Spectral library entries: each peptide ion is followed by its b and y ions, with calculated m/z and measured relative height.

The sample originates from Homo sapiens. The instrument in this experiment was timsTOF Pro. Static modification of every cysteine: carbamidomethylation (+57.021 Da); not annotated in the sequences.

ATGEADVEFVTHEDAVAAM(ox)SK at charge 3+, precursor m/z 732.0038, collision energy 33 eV
mz:347.18 int:61 (y7^2)
mz:359.16 int:41 (b4)
mz:381.18 int:43 (y3)
mz:430.19 int:74 (b5)
mz:452.22 int:30 (y4)
mz:523.25 int:35 (y5)
mz:537.75 int:62 (y10^2)
mz:545.22 int:31 (b6)
mz:588.27 int:36 (y11^2)
mz:622.32 int:49 (y6)
mz:637.81 int:100 (y12^2)
mz:644.29 int:43 (b7)
mz:693.36 int:44 (y7)
mz:711.34 int:45 (y13^2)
mz:751.33 int:36 (b14^2)
mz:775.86 int:96 (y14^2)
mz:808.39 int:64 (y8)
mz:825.40 int:56 (y15^2)
mz:882.91 int:94 (y16^2)
mz:918.43 int:88 (y17^2)
mz:920.40 int:43 (b9)
mz:937.43 int:28 (y9)
mz:982.95 int:53 (y18^2)
mz:1011.46 int:95 (y19^2)
mz:1019.47 int:27 (b10)
mz:1061.98 int:41 (y20^2)
mz:1074.49 int:23 (y10)
mz:1175.54 int:25 (y11)

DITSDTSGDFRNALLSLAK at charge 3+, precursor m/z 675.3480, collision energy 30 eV
mz:229.12 int:19 (b2)
mz:330.17 int:82 (b3)
mz:331.23 int:27 (y3)
mz:418.27 int:42 (y4)
mz:532.22 int:19 (b5)
mz:566.85 int:47 (y10^2)
mz:652.87 int:26 (y12^2)
mz:696.39 int:40 (y13^2)
mz:746.91 int:29 (y14^2)
mz:804.42 int:71 (y15^2)
mz:847.94 int:73 (y16^2)
mz:892.35 int:38 (b9)
mz:898.46 int:100 (y17^2)

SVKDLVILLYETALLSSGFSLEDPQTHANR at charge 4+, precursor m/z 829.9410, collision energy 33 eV
mz:289.16 int:65 (y2)
mz:378.24 int:59 (b7^2)
mz:412.21 int:55 (y7^2)
mz:434.78 int:75 (b8^2)
mz:491.32 int:84 (b9^2)
mz:572.85 int:62 (b10^2)
mz:634.30 int:58 (y11^2)
mz:642.38 int:57 (b6)
mz:687.90 int:45 (b12^2)
mz:707.84 int:15 (y12^2)
mz:736.35 int:19 (y13^2)
mz:755.47 int:40 (b7)
mz:779.87 int:84 (y14^2)
mz:779.96 int:65 (b14^2)
mz:823.38 int:100 (y15^2)
mz:823.42 int:31 (y7)
mz:836.50 int:50 (b15^2)
mz:868.55 int:55 (b8)
mz:879.92 int:69 (y16^2)
mz:936.47 int:99 (y17^2)
mz:971.98 int:53 (y18^2)
mz:981.63 int:47 (b9)
mz:1022.51 int:74 (y19^2)
mz:1225.10 int:39 (y22^2)

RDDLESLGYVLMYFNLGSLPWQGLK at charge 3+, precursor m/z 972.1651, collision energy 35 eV
mz:317.22 int:27 (y3)
mz:525.25 int:41 (b9^2)
mz:574.78 int:5 (b10^2)
mz:629.29 int:15 (b5)
mz:631.32 int:43 (b11^2)
mz:631.36 int:38 (y5)
mz:680.37 int:100 (y12^2)
mz:696.85 int:41 (b12^2)
mz:716.32 int:28 (b6)
mz:728.41 int:71 (y6)
mz:778.38 int:15 (b13^2)
mz:827.43 int:46 (y14^2)
mz:829.41 int:37 (b7)
mz:841.49 int:41 (y7)
mz:851.91 int:8 (b14^2)
mz:886.43 int:25 (b8)
mz:908.93 int:39 (b15^2)
mz:928.53 int:25 (y8)
mz:933.50 int:31 (y16^2)
mz:965.47 int:73 (b16^2)
mz:985.55 int:10 (y9)
mz:993.99 int:21 (b17^2)
mz:1037.50 int:56 (b18^2)
mz:1049.49 int:26 (b9)
mz:1094.04 int:41 (b19^2)
mz:1098.63 int:25 (y10)
mz:1148.56 int:4 (b10)
mz:1212.67 int:27 (y11)
mz:1261.64 int:28 (b11)
mz:1384.69 int:22 (b24^2)
mz:1392.68 int:20 (b12)